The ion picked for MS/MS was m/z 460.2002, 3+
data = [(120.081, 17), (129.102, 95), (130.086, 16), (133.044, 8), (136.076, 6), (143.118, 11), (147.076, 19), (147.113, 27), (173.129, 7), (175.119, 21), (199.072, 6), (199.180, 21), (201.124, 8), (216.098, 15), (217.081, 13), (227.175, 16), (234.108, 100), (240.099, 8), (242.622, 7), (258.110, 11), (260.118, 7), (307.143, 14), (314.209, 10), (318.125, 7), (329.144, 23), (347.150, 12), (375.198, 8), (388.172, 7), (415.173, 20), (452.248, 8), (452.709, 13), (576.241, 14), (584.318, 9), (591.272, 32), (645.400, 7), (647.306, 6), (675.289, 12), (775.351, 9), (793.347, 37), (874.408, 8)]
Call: C(+57.02)R(+0.98)PPYQGPDC(+57.02)K 85%; other 15%
Modified residues: carbamidomethylation on C1, citrullination on R2 and carbamidomethylation on C10
Precursor error: -1.3 ppm
Share of listed intensity explained: 36%
Cleavages seen: 7 of 10
Ions assigned: y1 (147.113); y2 (307.143); y4++ (260.118); y5 (576.241); b2 (318.125); b3 (415.173); b5 (675.289); y1-H2O (129.102); y1-NH3 (130.086); b5-H2O++ (329.144); a1 (133.044); Y immonium (136.076)

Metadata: organism=Dicentrarchus labrax. The protein sample was treated with trypsin for digestion. Spectra were acquired on Orbitrap Exploris 480.